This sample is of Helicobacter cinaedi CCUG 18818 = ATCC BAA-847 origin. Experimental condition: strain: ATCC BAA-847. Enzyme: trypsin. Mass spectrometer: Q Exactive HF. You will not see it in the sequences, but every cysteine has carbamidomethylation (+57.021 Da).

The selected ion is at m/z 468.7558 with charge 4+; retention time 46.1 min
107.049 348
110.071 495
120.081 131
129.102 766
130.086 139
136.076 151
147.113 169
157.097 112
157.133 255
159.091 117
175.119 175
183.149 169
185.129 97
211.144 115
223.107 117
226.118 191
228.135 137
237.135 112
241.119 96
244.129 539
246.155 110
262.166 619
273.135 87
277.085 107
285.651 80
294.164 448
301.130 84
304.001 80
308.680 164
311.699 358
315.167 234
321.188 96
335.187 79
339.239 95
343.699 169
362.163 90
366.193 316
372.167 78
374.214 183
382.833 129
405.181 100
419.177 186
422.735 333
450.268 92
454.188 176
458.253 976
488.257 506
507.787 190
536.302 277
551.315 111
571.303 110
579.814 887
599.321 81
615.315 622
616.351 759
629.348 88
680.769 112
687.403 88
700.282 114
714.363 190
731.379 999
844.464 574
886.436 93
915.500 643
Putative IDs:
1. M(+15.99)EKPIVSGVALDKNQAR - 0.99
PTMs: oxidation on M1 | Formula: C79H138N24O26S | Theoretical neutral mass: 1870.9935 Da | Share of listed intensity explained: 66% | Bonds covered: 14 of 16 | Protein: Aspartokinase (lysC, A0AAI8ML20) | Residues: 246-262 | Species: Helicobacter cinaedi | Observed mass: 1870.994 Da | Termini: one end was not made by the enzyme
Matched peaks: 175.119 y1; 246.155 y2; 374.214 y3; 488.257 y4; 616.351 y5; 308.680 y5^2; 731.379 y6; 366.193 y6^2; 844.464 y7; 422.735 y7^2; 915.500 y8; 458.253 y8^2; 507.787 y9^2; 536.302 y10^2; 579.814 y11^2; 629.348 y12^2; 277.085 b2; 405.181 b3; 615.315 b5; 599.321 y5-NH3; 571.303 y11-NH3^2; 551.315 b5-CH4SO; 129.102 internal GV-CO; 157.097 internal GV; 157.133 internal AL-CO; 183.149 internal PI-CO; 185.129 internal AL; 211.144 internal PI; 228.135 internal GVA; 244.129 internal DK; 315.167 internal SGVA; 339.239 internal KPI